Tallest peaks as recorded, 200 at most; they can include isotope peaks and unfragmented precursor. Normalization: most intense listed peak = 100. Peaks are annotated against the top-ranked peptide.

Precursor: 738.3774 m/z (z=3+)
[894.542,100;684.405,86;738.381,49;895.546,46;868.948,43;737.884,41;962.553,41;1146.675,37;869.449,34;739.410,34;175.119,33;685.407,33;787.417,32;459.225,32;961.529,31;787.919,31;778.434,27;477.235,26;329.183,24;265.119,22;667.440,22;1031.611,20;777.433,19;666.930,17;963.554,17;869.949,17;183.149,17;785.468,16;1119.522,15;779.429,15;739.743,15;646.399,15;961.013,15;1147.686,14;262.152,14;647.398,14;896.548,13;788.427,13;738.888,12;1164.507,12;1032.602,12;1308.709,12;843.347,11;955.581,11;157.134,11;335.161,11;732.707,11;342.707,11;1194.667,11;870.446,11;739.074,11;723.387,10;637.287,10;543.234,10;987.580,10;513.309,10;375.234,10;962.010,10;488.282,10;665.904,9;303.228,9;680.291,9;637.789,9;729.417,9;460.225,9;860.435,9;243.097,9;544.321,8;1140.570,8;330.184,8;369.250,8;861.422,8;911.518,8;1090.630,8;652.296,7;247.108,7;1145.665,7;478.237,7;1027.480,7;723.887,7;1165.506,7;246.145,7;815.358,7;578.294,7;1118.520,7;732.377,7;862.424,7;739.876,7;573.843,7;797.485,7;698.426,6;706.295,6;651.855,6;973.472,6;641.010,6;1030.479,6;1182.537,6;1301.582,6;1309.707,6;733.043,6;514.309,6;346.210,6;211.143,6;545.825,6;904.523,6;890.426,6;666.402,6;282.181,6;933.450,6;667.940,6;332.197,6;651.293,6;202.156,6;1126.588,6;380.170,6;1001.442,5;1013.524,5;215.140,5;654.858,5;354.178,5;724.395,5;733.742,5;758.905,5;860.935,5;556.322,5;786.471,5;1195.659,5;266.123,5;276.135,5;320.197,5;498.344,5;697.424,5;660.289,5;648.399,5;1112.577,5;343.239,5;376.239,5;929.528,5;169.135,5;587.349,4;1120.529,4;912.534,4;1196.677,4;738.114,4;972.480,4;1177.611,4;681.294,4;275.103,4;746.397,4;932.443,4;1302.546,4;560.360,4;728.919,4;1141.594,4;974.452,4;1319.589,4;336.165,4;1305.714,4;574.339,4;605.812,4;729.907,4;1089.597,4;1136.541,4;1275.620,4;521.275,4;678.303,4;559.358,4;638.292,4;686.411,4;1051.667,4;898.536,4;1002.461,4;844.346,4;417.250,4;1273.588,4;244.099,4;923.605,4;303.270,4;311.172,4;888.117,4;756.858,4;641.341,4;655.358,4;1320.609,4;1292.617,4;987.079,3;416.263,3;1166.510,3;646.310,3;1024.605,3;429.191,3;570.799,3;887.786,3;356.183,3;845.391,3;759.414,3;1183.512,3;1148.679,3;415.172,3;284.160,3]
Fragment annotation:
175.119: y1 +R
417.250: y3 +LE
488.282: y4 +A
587.349: y5 +V
684.405: y6 +P
342.707: y6++
797.485: y7 +L
894.542: y8 +P
1194.667: y10 +YH
1308.709: y11 +N
654.858: y11++
723.387: y12++ +H
758.905: y13++ +A
787.417: y14++ +G
868.948: y15++ +Y
961.013: y16++ +K[Propionyl]
641.010: y16+++
477.235: b3 +EYK[Propionyl]
1319.589: b10
660.289: b10++
860.435: y15-NH3++
275.103: b2-H2O
459.225: b3-H2O
680.291: b5-NH3
1001.442: b8-H2O
1164.507: b9-H2O
1301.582: b10-H2O
1302.546: b10-NH3
651.293: b10-H2O++
890.426: b15-NH3++
265.119: a2
732.377: precursor-H2O+++
732.707: precursor-NH3+++
738.381: precursor+++
183.149: internal PL-CO
211.143: internal PL
266.123: internal GAH
380.170: internal GAHN
415.172: internal HNY
429.191: internal YGAH
460.225: b3-H2O isotope
478.237: b3 isotope
641.341: y16+++ isotope
655.358: y11++ isotope
681.294: b5-NH3 isotope
685.407: y6 isotope
686.411: y6 2nd isotope
723.887: y12++ isotope
724.395: y12++ 2nd isotope
733.043: precursor-NH3+++ isotope
787.919: y14++ isotope
788.427: y14++ 2nd isotope
860.935: y15-NH3++ isotope
869.449: y15++ isotope
869.949: y15++ 2nd isotope
870.446: y15++ 3rd isotope
895.546: y8 isotope
896.548: y8 2nd isotope
1165.506: b9-H2O isotope
1166.510: b9-H2O 2nd isotope
1309.707: y11 isotope
Peptide matches:
1. EYK[Propionyl]YGAHNYHPLPVALER [0.90]
Elemental formula: C103H149N27O28
Calculated mass: 2212.1065 Da
Error: +1.7 ppm
Share of listed intensity explained: 45%
Cleavages seen: 14 of 17
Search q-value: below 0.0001
Protein: Ornithine aminotransferase, mitochondrial (OAT, P04181)
Protein's organism: Homo sapiens
Observed mass: 2212.110 Da
Order taken from the database: E1-Y2, Y9-H10, L16-E17

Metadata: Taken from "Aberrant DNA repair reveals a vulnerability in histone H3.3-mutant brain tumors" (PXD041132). Source species: Homo sapiens. The sample: strain: U2OS; material: cells (histone gel bands from total extract). Proteins were digested with trypsin. Instrument: Q Exactive HF; fragmentation: HCD.